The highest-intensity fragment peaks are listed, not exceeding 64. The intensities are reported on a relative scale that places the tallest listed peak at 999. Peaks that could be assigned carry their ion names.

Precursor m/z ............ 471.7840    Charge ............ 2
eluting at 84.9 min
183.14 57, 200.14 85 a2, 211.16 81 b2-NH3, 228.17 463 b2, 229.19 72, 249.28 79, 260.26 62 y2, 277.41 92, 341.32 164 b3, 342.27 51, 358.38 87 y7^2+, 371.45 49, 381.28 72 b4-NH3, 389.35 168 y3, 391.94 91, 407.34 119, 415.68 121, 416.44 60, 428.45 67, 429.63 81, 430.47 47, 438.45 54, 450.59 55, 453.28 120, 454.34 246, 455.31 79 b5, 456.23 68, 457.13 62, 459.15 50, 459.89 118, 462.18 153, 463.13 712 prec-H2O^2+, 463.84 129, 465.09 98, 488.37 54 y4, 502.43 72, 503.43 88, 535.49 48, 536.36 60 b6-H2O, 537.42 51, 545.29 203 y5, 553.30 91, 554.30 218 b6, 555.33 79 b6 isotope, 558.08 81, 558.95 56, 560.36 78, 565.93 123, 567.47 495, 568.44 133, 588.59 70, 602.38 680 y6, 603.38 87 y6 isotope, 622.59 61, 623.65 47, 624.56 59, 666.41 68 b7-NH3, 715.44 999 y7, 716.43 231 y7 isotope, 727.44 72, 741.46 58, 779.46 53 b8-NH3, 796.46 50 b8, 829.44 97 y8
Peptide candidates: {"LNLGGVELK": "99%"}
Chemical formula: C42H75N11O13 | Intensity explained: 56% | Bond coverage: 8 of 8 | Precursor neutral mass: 941.553 Da | Residues the ladder does not order: none

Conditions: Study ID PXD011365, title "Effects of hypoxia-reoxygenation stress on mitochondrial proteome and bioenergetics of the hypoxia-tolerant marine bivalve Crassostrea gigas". organism=Magallana gigas. Digestion enzyme: trypsin. Tandem mass spectra were obtained by CID. Fragment m/z values are accurate only to about 0.5.